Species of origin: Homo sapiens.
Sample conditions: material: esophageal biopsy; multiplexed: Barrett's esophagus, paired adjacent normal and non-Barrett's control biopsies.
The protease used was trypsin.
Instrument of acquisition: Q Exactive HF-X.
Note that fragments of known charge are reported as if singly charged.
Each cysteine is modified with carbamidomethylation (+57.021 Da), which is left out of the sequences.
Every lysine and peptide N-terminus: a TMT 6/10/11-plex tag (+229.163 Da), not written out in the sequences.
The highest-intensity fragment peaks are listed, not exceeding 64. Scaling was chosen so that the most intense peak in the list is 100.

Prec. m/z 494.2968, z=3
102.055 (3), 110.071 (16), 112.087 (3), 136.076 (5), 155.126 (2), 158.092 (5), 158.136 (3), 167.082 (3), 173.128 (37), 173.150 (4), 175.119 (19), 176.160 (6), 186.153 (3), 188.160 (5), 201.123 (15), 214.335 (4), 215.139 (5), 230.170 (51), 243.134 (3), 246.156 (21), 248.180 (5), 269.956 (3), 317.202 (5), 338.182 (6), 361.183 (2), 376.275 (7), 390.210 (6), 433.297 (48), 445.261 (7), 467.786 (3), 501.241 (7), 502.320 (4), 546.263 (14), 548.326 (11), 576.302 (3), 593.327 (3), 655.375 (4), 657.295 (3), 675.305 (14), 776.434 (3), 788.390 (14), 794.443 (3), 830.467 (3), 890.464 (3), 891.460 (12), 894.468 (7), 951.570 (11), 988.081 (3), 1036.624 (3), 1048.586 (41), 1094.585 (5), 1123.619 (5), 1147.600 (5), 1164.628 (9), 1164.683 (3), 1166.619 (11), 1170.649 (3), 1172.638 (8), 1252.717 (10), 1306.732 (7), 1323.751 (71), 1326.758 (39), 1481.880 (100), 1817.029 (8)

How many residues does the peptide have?
Peptide length = 7 residues.

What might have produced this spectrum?
SQMKN(+0.98)GK
Match probability: 99%

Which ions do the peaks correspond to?
whole tag 230.170; b1 317.202; y1 376.275; y2 433.297; b2 445.261; y3 548.326; b3 576.302; y5 1036.624; b5 1048.586; y6 1164.683